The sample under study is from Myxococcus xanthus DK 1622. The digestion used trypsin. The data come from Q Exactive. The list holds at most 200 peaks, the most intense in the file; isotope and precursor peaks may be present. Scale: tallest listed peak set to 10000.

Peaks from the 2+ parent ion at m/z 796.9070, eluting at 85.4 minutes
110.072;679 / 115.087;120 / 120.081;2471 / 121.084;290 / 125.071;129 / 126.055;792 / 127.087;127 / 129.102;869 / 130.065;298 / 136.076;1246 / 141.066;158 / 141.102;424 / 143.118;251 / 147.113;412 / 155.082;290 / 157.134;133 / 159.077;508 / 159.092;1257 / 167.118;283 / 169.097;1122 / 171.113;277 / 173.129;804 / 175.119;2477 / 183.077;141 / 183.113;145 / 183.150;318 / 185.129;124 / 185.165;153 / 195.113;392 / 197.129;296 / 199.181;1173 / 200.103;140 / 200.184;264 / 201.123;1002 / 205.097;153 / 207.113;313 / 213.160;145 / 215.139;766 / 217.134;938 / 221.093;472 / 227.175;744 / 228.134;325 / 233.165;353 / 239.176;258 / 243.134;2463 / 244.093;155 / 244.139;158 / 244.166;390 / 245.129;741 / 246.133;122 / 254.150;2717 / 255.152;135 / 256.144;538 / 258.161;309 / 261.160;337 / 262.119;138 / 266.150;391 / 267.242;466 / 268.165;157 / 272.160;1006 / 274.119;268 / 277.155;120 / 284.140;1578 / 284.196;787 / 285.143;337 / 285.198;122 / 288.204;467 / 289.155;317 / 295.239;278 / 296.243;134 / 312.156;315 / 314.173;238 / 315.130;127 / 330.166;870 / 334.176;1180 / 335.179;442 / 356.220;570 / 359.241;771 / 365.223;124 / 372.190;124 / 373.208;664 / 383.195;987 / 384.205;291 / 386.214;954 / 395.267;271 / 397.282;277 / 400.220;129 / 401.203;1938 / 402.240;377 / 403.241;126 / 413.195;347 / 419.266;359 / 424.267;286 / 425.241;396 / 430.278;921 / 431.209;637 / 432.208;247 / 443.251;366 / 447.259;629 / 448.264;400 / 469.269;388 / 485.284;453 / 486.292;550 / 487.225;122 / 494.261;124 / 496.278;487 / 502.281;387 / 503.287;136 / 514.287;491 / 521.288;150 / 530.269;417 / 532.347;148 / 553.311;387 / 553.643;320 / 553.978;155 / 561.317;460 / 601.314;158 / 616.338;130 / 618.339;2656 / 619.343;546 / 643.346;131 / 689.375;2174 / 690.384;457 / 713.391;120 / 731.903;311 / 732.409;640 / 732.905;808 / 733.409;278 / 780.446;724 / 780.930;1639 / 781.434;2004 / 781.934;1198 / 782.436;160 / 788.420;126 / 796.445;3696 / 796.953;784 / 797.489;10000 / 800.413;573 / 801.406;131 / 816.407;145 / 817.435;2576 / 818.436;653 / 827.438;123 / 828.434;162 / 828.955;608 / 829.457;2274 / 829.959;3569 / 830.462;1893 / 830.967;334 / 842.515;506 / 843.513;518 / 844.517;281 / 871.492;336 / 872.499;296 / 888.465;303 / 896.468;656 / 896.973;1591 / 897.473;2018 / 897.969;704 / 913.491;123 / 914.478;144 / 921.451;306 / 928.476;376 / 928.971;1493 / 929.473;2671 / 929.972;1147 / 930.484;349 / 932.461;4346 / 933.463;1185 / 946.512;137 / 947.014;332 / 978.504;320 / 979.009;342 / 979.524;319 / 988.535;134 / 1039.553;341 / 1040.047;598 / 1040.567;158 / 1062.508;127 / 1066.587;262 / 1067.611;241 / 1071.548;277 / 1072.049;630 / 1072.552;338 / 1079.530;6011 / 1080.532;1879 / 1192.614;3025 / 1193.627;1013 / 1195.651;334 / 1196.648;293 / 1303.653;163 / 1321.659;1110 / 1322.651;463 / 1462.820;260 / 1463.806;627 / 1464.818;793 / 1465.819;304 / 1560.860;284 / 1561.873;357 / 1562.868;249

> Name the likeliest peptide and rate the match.
ASLELFDQAGMAALR [very high]

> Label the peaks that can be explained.
120.08	F immonium
121.08	F immonium 13C
141.07	b2-H2O
159.08	b2
175.12	y1
244.17	a3
254.15	b3-H2O
255.15	b3-H2O 13C
272.16	b3
274.12	internal MAA
288.20	y2
312.16	internal SLE-H2O
315.13	internal DQA
330.17	internal SLE
356.22	internal LEL
359.24	y3
373.21	a4
383.20	b4-H2O
401.20	b4
430.28	y4
443.25	internal SLEL
486.29	a5
496.28	b5-H2O
503.29	internal LELF
514.29	b5
561.32	y5
601.31	y6-NH3
618.34	y6
619.34	y6 13C
643.35	b6-H2O
689.38	y7
690.38	y7 13C
800.41	y8-NH3
817.44	y8
818.44	y8 13C
932.46	y9
933.46	y9 13C
1062.51	y10-NH3
1079.53	y10
1080.53	y10 13C
1192.61	y11
1193.63	y11 13C
1303.65	y12-H2O
1321.66	y12
1322.65	y12 13C

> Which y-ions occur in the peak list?
y1, y2, y3, y4, y5, y6, y7, y8, y9, y10, y11 and y12.

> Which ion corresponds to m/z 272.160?
That's b3 at m/z 272.160, in other words the first 3 residues (ASL), charge 1+.

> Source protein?
Kynureninase (kynU, Q1DDU5), residues 318 to 332.

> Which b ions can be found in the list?
b2, b3, b4 and b5.